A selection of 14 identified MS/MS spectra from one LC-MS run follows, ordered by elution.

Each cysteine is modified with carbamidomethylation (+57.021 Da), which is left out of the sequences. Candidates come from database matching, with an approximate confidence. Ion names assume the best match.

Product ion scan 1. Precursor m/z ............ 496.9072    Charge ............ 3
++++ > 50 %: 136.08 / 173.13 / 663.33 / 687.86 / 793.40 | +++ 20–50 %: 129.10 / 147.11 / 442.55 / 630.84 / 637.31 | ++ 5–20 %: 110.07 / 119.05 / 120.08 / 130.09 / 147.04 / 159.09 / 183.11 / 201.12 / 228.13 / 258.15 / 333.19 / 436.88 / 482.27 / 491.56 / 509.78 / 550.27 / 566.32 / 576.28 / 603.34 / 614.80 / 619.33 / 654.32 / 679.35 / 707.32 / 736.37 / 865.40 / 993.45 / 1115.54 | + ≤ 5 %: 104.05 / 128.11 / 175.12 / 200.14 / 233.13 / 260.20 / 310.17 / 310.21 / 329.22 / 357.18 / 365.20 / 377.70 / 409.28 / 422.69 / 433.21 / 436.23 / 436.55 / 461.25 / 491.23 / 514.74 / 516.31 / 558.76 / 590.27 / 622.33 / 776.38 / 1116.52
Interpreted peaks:
y1: 147.11
y2: 333.19
y3: 461.25
y4: 576.28
y5: 707.32
y6++: 422.69
y9++: 614.80
y10++: 663.33
y10+++: 442.55
b8++: 514.74
y1-H2O: 129.10
y1-NH3: 130.09
y10-H2O++: 654.32
a2: 233.13
precursor-NH3+++: 491.23
internal-PIRD: 482.27
internal-PIRDH: 619.33
M immonium: 104.05
H immonium: 110.07
Y immonium: 136.08
W immonium: 159.09
Sequences that fit:
  YPIRDHMDQWK (confidence 99%)
Theoretical neutral mass: 1487.6980 Da; Bond coverage: 8 of 10; Organism: Mus musculus

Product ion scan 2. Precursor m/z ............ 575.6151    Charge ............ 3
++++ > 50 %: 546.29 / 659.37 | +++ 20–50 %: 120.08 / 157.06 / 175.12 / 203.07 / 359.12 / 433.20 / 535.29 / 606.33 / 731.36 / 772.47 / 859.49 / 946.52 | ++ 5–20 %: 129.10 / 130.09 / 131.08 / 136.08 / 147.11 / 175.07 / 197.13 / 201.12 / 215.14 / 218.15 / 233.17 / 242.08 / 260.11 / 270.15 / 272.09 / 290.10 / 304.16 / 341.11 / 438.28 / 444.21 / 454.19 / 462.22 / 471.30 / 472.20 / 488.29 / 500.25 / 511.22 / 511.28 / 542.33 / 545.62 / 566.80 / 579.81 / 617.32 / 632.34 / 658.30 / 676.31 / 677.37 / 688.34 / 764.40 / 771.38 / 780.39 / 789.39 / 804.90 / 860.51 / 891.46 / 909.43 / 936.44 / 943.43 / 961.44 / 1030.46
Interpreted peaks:
y1: 147.11
y5: 535.29
y6: 606.33
y7: 677.37
y8: 764.40
y10: 936.44
b5: 676.31
b6: 789.39
b8: 961.44
y1-H2O: 129.10
y1-NH3: 130.09
y5-CH4SO: 471.30
y6-CH4SO: 542.33
b4-H2O: 511.22
b5-H2O: 658.30
b6-H2O: 771.38
b8-H2O: 943.43
b9-H2O: 1030.46
F immonium: 120.08
Sequences that fit:
  ENERFLGDSAAGM(ox)AIK (confidence 90%)
Theoretical neutral mass: 1723.8199 Da; Bond coverage: 7 of 15; Organism: Mus musculus

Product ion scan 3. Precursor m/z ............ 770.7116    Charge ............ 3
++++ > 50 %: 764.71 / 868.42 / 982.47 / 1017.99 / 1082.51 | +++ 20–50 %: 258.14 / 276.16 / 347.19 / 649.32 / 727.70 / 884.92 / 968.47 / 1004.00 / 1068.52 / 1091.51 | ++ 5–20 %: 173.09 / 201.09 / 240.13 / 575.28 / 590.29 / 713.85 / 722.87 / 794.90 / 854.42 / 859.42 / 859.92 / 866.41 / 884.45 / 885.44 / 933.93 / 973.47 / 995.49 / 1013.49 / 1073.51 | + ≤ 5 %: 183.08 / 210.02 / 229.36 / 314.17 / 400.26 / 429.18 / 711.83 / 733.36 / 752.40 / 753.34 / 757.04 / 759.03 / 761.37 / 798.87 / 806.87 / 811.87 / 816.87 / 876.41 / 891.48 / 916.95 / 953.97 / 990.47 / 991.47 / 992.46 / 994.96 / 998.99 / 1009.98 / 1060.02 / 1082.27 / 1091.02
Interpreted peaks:
y2: 276.16
y3: 347.19
y5: 575.28
y8: 866.41
y12++: 649.32
y13++: 713.85
y15++: 806.87
y16++: 884.92
y18++: 998.99
y20++: 1091.02
y20+++: 727.70
b2: 201.09
b3: 314.17
b8: 884.45
b9: 1013.49
b13++: 722.87
b15++: 794.90
b16++: 868.42
b17++: 916.95
b18++: 982.47
b19++: 1017.99
b20++: 1082.51
y2-H2O: 258.14
y16-NH3++: 876.41
y17-NH3++: 933.93
y18-NH3++: 990.47
b2-H2O: 183.08
b9-H2O: 995.49
b16-H2O++: 859.42
b16-NH3++: 859.92
b18-H2O++: 973.47
b20-H2O++: 1073.51
a2: 173.09
precursor-H2O+++: 764.71
internal-PMAE: 429.18
Sequences that fit:
  EALIDRGEEFAGRGSFPMAEK (confidence 99%)
Theoretical neutral mass: 2309.1110 Da; Bond coverage: 14 of 20; Organism: Mus musculus

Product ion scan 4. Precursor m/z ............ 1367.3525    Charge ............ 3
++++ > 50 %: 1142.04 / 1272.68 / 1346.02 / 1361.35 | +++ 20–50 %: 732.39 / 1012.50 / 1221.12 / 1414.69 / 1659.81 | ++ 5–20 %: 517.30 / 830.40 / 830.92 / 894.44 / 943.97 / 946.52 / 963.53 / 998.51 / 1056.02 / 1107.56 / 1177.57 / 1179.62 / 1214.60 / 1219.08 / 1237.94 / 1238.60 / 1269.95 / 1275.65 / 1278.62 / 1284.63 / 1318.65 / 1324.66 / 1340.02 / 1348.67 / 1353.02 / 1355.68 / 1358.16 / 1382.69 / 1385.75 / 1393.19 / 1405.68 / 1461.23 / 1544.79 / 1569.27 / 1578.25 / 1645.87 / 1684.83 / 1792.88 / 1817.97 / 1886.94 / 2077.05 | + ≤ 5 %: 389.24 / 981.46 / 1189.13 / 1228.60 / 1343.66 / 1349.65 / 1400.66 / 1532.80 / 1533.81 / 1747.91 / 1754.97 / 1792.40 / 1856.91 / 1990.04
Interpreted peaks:
y3: 389.24
y5: 517.30
y7: 732.39
y9: 946.52
y12: 1272.68
y13: 1385.75
y14: 1532.80
y15: 1645.87
y17: 1817.97
y19: 1990.04
y20: 2077.05
y21++: 1107.56
y24++: 1221.12
y25++: 1278.62
y28++: 1461.23
y30++: 1569.27
b9: 963.53
b11: 1179.62
b14: 1544.79
b15: 1659.81
b15++: 830.40
b17++: 894.44
b18: 1886.94
b18++: 943.97
b19++: 1012.50
b20++: 1056.02
b22++: 1142.04
b23++: 1177.57
b25++: 1284.63
b26++: 1358.16
b27++: 1414.69
b32++: 1684.83
b34++: 1792.40
y24-CH4SO++: 1189.13
b24-H2O++: 1219.08
b26-NH3++: 1349.65
b27-H2O++: 1405.68
precursor-CH4SO+++: 1346.02
precursor-H2O+++: 1361.35
y14 isotope: 1533.81
Sequences that fit:
  EGRVISHAISEHVEDAGVHSGDATLM(ox)LPTQTISQGAIEK (confidence 90%)
Theoretical neutral mass: 4099.0280 Da; Bond coverage: 18 of 38; Organism: Mus musculus

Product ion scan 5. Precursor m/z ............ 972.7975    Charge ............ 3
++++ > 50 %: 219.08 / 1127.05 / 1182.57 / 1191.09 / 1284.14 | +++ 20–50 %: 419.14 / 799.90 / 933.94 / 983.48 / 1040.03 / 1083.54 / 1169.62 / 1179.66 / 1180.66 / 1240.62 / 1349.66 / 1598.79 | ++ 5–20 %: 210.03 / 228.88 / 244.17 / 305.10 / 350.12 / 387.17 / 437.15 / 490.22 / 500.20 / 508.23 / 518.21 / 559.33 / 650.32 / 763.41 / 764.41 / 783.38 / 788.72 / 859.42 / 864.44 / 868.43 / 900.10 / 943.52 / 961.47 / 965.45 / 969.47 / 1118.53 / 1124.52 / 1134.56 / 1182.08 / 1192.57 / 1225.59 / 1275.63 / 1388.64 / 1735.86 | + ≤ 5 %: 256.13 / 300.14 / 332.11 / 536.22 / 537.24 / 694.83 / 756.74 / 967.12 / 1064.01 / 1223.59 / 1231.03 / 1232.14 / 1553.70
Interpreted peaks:
y4: 559.33
y8: 961.47
y9: 1124.52
y10: 1225.59
y11: 1388.64
y11++: 694.83
y13: 1598.79
y13++: 799.90
y14: 1735.86
y14++: 868.43
y15++: 933.94
y16++: 983.48
y17++: 1040.03
y18++: 1083.54
y19++: 1127.05
y20++: 1191.09
y21++: 1240.62
y22++: 1284.14
y23++: 1349.66
y23+++: 900.10
b2: 219.08
b3: 350.12
b4: 437.15
b5: 536.22
y14-H2O++: 859.42
y19-NH3++: 1118.53
y20-H2O++: 1182.08
y20-NH3++: 1182.57
y22-NH3++: 1275.63
b3-H2O: 332.11
b4-H2O: 419.14
b5-H2O: 518.21
a5: 508.23
precursor-NH3+++: 967.12
Sequences that fit:
  SMMSVQSSLVMHPIYTYGSEEQRQK (confidence 99%)
Theoretical neutral mass: 2915.3616 Da; Bond coverage: 16 of 24; Organism: Mus musculus

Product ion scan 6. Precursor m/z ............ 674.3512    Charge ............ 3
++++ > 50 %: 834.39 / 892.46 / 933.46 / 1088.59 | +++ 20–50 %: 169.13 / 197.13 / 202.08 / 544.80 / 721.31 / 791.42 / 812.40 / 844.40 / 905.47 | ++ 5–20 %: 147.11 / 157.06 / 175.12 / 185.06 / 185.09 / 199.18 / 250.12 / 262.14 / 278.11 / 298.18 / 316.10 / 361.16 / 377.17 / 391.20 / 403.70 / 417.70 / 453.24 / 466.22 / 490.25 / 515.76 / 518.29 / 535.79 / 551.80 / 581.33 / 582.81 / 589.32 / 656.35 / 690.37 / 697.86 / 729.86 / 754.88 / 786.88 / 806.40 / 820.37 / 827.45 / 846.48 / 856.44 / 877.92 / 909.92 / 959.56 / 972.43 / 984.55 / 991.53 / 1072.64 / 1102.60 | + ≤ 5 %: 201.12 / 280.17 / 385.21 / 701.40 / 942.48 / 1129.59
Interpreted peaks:
y1: 147.11
y2: 262.14
y3: 377.17
y4: 490.25
y5: 589.32
y6: 690.37
y7: 791.42
y8: 892.46
y9: 991.53
y10: 1088.59
y10++: 544.80
b6: 721.31
b6++: 361.16
b7: 834.39
b7++: 417.70
b8: 933.46
b9++: 515.76
b10: 1129.59
y10-H2O++: 535.79
a7: 806.40
a8: 905.47
internal-VP-CO: 169.13
internal-VP: 197.13
internal-VT: 201.12
internal-PVT-H2O: 280.17
internal-PVT: 298.18
Sequences that fit:
  GCFRAEIVPVTTTVLDDK (confidence 99%)
Theoretical neutral mass: 2020.0299 Da; Bond coverage: 12 of 17; Organism: Mus musculus

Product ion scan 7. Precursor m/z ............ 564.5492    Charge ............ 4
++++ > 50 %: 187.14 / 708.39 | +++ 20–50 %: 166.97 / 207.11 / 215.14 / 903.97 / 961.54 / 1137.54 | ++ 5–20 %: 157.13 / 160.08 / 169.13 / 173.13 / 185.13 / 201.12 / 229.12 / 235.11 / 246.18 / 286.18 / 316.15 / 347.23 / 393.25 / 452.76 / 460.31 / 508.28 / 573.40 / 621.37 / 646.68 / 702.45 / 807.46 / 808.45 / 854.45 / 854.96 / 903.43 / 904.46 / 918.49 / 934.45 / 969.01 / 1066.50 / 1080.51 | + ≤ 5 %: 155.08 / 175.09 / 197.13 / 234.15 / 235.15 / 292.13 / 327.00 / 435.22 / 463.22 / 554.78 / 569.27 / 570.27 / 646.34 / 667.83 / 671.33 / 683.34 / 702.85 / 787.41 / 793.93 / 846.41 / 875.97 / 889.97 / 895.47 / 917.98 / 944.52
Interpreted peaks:
y2: 246.18
y3: 393.25
y3++: 197.13
y4: 508.28
y6: 708.39
y7: 807.46
y8++: 452.76
y9: 961.54
y15++: 793.93
y17++: 903.97
b2: 215.14
b3: 286.18
y9-NH3: 944.52
y17-NH3++: 895.47
b13-NH3++: 667.83
a2: 187.14
internal-GP: 155.08
internal-IA-CO: 157.13
internal-SL-CO: 173.13
internal-IA: 185.13
internal-SL: 201.12
internal-AY-CO: 207.11
internal-AY: 235.11
internal-AYG: 292.13
internal-SLD: 316.15
internal-SLDF: 463.22
Sequences that fit:
  TIAYGYIRDPSGGPVSLDFVK (confidence 99%)
Theoretical neutral mass: 2254.1634 Da; Bond coverage: 11 of 20; Organism: Mus musculus

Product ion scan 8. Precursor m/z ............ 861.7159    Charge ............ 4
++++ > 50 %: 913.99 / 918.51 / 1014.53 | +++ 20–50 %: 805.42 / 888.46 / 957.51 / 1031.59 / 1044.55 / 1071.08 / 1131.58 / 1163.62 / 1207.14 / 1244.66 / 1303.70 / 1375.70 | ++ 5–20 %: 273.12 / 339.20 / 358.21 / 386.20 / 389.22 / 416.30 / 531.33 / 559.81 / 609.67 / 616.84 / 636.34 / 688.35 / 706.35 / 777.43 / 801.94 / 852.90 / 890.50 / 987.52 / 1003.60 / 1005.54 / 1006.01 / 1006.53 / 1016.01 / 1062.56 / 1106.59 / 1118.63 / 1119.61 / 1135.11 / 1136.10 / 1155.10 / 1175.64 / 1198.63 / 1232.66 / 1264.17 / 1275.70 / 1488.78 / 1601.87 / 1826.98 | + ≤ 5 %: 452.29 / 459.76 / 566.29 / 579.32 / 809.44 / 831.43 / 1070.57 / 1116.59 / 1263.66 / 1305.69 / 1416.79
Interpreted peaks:
y3: 416.30
y4: 531.33
y7: 831.43
y8: 888.46
y9: 987.52
y10: 1044.55
y11: 1131.58
y11++: 566.29
y12: 1244.66
y13: 1375.70
y13++: 688.35
y14: 1488.78
y15: 1601.87
y17: 1826.98
y17++: 913.99
y17+++: 609.67
y18++: 957.51
y19++: 1014.53
y20++: 1071.08
y21++: 1106.59
y22++: 1135.11
y23++: 1163.62
y24++: 1207.14
b6: 706.35
b7: 805.42
b8: 918.51
b8++: 459.76
b9: 1031.59
b10: 1118.63
b10++: 559.81
b11: 1175.64
b12: 1232.66
b12++: 616.84
b13: 1303.70
b14: 1416.79
b16++: 809.44
y19-H2O++: 1005.54
y19-NH3++: 1006.01
y20-NH3++: 1062.56
y23-NH3++: 1155.10
y24-NH3++: 1198.63
b11-H2O++: 579.32
a7: 777.43
a9: 1003.60
a13: 1275.70
internal-SGGA: 273.12
internal-PQL: 339.20
internal-AINS: 386.20
internal-PQLL: 452.29
Sequences that fit:
  AYVSREVILSGGAINSPQLLMLSGVGNADDLRK (confidence 99%)
Theoretical neutral mass: 3442.8242 Da; Bond coverage: 22 of 32; Organism: Mus musculus

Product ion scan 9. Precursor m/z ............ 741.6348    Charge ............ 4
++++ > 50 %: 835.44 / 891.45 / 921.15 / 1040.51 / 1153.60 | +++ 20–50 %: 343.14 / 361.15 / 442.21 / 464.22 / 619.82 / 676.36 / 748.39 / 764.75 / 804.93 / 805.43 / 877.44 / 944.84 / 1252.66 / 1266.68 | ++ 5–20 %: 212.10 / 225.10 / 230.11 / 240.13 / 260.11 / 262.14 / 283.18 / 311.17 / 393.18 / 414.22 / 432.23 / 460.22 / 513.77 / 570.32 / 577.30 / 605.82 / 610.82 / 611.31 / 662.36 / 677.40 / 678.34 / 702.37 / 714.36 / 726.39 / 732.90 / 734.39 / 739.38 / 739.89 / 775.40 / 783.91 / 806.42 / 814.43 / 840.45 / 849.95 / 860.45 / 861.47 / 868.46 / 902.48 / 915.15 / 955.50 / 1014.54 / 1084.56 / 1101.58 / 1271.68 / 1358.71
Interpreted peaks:
y2: 262.14
y3: 393.18
y4: 464.22
y5: 577.30
y7: 806.42
y8: 877.44
y9: 1040.51
y10: 1153.60
y11: 1266.68
y12++: 702.37
y20+++: 764.75
y22++: 1252.66
y22+++: 835.44
y23+++: 868.46
y25+++: 921.15
y26+++: 944.84
b3: 260.11
b4: 361.15
b5: 460.22
b4-H2O: 343.14
b5-H2O: 442.21
a5: 432.23
internal-QT-H2O: 212.10
internal-SH: 225.10
internal-QT: 230.11
Sequences that fit:
  MAGTVPDYRAQGLISHIIYAQTLAMDK (confidence 99%)
Theoretical neutral mass: 2962.5045 Da; Bond coverage: 16 of 26; Organism: Mus musculus

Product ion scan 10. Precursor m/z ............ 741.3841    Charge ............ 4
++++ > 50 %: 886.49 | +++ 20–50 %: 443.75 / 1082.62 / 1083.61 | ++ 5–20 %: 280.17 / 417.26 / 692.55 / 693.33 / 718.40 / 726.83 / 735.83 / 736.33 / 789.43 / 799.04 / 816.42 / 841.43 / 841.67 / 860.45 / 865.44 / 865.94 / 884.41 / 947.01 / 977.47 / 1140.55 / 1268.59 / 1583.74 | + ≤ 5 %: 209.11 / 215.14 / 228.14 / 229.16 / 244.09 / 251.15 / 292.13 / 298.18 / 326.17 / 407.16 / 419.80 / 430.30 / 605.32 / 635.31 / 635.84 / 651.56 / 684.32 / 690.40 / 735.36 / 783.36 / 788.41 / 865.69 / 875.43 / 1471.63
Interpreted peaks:
y5: 605.32
y6: 718.40
y7: 789.43
y8: 886.49
y8++: 443.75
y10: 1082.62
y13++: 690.40
b8: 977.47
b9: 1140.55
b10: 1268.59
b12++: 735.83
b13: 1583.74
b15++: 884.41
b6-H2O: 684.32
b12-H2O++: 726.83
b13-H2O++: 783.36
internal-QD: 244.09
internal-SLP-H2O: 280.17
internal-QY: 292.13
internal-SLP: 298.18
internal-YQD: 407.16
Sequences that fit:
  SVEERTFQYQDSLPSLPVPALEESLK (confidence 90%)
Theoretical neutral mass: 2961.4971 Da; Bond coverage: 11 of 25; Organism: Mus musculus

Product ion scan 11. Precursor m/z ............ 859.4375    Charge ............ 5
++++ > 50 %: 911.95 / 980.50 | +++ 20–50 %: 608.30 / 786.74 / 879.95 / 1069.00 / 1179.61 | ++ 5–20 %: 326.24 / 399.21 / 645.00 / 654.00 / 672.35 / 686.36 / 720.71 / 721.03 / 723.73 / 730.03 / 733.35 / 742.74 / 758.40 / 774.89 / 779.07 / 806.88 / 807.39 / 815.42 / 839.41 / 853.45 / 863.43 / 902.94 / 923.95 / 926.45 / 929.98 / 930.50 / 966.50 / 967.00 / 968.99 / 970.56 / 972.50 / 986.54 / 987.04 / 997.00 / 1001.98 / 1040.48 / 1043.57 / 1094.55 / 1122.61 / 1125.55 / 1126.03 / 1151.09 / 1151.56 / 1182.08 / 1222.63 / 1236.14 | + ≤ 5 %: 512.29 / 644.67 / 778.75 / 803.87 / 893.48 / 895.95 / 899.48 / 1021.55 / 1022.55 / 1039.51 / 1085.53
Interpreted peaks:
y6: 672.35
y8: 899.48
y10: 1151.56
y13++: 733.35
y14++: 806.88
y15++: 863.43
y16++: 911.95
y16+++: 608.30
y18++: 997.00
y29+++: 1085.53
b10: 926.45
b11: 1039.51
b15++: 758.40
b18++: 923.95
b19++: 980.50
b19+++: 654.00
b20+++: 686.36
b21++: 1094.55
b21+++: 730.03
b22++: 1151.09
b23++: 1179.61
b23+++: 786.74
b24++: 1236.14
y14-CH4SO++: 774.89
y16-CH4SO++: 879.95
y16-H2O++: 902.94
internal-GIPM: 399.21
internal-PMIGI: 512.29
y14++ isotope: 807.39
Sequences that fit:
  AFITHGGANGLYEAIHHGIPMIGIPLFGEQHDNIAHM(ox)VAK (confidence 90%)
Theoretical neutral mass: 4292.1412 Da; Bond coverage: 16 of 39; Organism: Mus musculus

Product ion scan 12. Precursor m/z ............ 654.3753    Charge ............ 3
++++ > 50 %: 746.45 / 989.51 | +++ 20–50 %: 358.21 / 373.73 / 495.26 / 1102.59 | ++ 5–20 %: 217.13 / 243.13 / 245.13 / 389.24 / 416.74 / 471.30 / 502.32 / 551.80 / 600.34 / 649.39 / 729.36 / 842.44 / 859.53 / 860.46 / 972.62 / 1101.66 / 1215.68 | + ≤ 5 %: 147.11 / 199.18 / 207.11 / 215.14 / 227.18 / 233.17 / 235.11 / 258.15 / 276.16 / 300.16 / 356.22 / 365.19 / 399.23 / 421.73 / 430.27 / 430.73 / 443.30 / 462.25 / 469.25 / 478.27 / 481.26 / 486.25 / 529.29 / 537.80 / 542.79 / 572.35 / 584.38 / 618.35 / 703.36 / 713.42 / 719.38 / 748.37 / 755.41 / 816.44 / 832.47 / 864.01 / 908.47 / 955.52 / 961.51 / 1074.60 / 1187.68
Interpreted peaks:
y1: 147.11
y2: 276.16
y3: 389.24
y4: 502.32
y5: 649.39
y6: 746.45
y6++: 373.73
y7: 859.53
y7++: 430.27
y8: 972.62
y9: 1101.66
y15++: 864.01
b2: 235.11
b4: 462.25
b8: 860.46
b8++: 430.73
b9: 989.51
b9++: 495.26
b10: 1102.59
b10++: 551.80
b11: 1215.68
y2-H2O: 258.15
b7-H2O: 729.36
b7-H2O++: 365.19
b8-H2O++: 421.73
b9-H2O++: 486.25
b10-H2O++: 542.79
a2: 207.11
a8: 832.47
a9: 961.51
a10: 1074.60
a11: 1187.68
internal-LI-CO: 199.18
internal-TI: 215.14
internal-PF-CO: 217.13
internal-LI: 227.18
internal-IE: 243.13
internal-PF: 245.13
internal-IEL: 356.22
internal-IPF: 358.21
internal-PSTI: 399.23
internal-LIPF: 471.30
internal-PFIIE: 600.34
Sequences that fit:
  FSARPSTIELIPFIIEK (confidence 99%)
Theoretical neutral mass: 1960.1033 Da; Bond coverage: 11 of 16; Organism: Mus musculus

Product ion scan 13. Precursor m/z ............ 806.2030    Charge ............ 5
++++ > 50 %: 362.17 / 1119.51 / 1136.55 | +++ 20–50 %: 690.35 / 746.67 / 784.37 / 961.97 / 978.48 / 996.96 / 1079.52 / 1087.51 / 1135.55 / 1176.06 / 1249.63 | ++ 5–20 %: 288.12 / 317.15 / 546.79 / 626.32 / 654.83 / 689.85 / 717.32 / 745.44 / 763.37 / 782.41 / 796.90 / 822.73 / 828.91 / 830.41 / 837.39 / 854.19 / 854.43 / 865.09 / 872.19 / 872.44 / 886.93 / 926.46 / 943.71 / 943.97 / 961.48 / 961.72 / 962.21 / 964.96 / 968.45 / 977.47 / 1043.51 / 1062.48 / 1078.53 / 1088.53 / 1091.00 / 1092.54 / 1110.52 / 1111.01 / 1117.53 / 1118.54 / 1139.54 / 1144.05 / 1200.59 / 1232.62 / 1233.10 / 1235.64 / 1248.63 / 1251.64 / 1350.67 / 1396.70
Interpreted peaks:
y13++: 837.39
y14++: 886.93
y15++: 968.45
y16++: 996.96
y17++: 1062.48
y18++: 1091.00
y19++: 1119.51
y19+++: 746.67
y20++: 1176.06
y20+++: 784.37
y27+++: 1043.51
b13: 1251.64
b13++: 626.32
b16++: 782.41
y16-CH4SO++: 964.96
y19-CH4SO++: 1087.51
y19-H2O++: 1110.52
y19-NH3++: 1111.01
y20-CH4SO++: 1144.05
internal-ASE: 288.12
Sequences that fit:
  LAASEAATAISHQAIQILGGMGYVTEM(ox)PAERYYRDAR (confidence 90%)
Theoretical neutral mass: 4025.9728 Da; Bond coverage: 11 of 36; Organism: Mus musculus
Likely interfering peptide: DVFLGTFLYEYSR/2 at m/z 805.40, with b3 362.17, y5 717.32, y6 830.41, y7 977.47, y8 1078.53, y9 1135.55, y10 1248.63

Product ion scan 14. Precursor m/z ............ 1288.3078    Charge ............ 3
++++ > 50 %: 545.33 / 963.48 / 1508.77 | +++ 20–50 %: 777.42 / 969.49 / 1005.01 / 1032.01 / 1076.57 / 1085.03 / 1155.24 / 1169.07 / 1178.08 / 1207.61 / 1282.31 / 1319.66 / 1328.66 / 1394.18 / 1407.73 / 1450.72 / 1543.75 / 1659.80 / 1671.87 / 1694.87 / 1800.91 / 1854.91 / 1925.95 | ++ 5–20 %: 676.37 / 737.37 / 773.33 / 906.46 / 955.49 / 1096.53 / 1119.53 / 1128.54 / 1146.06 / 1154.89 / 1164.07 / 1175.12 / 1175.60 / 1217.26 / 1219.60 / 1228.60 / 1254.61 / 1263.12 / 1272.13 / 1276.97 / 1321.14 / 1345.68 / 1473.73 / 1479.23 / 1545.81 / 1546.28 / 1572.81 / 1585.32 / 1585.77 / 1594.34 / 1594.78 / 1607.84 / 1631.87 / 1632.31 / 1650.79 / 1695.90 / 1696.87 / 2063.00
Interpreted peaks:
y5: 545.33
y6: 676.37
y7: 777.42
y8: 906.46
y9: 963.48
y10: 1076.57
y11: 1207.61
y13: 1407.73
y14: 1508.77
y15: 1607.84
y16: 1694.87
y17: 1854.91
y18: 1925.95
y19: 2063.00
y19++: 1032.01
y20++: 1096.53
y21++: 1146.06
y28++: 1545.81
b8: 773.33
b13: 1345.68
b14: 1473.73
b14++: 737.37
b15: 1572.81
b16: 1671.87
b17: 1800.91
b18++: 969.49
b19++: 1005.01
b20++: 1085.03
b21++: 1128.54
b22++: 1178.08
b23++: 1228.60
b24++: 1272.13
b25++: 1328.66
b26++: 1394.18
b27++: 1450.72
b28++: 1479.23
b29++: 1543.75
b31++: 1659.80
b21-H2O++: 1119.53
b22-H2O++: 1169.07
b23-H2O++: 1219.60
b24-H2O++: 1263.12
b25-H2O++: 1319.66
b30-NH3++: 1585.77
b31-H2O++: 1650.79
precursor-H2O+++: 1282.31
Sequences that fit:
  TLADAEGDVFRGLQVVEHACSVTSLMLGETMPSITK (confidence 99%)
Theoretical neutral mass: 3861.8951 Da; Bond coverage: 20 of 35; Organism: Mus musculus

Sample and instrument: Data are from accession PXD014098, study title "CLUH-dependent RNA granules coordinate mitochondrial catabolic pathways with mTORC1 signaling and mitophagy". Material from Mus musculus was analysed. Sample conditions: material: primary hepatocytes; genotype: liver-specific Cluh knockout. Enzyme: trypsin. Mass spectrometer: Q Exactive. Fragmentation method: HCD.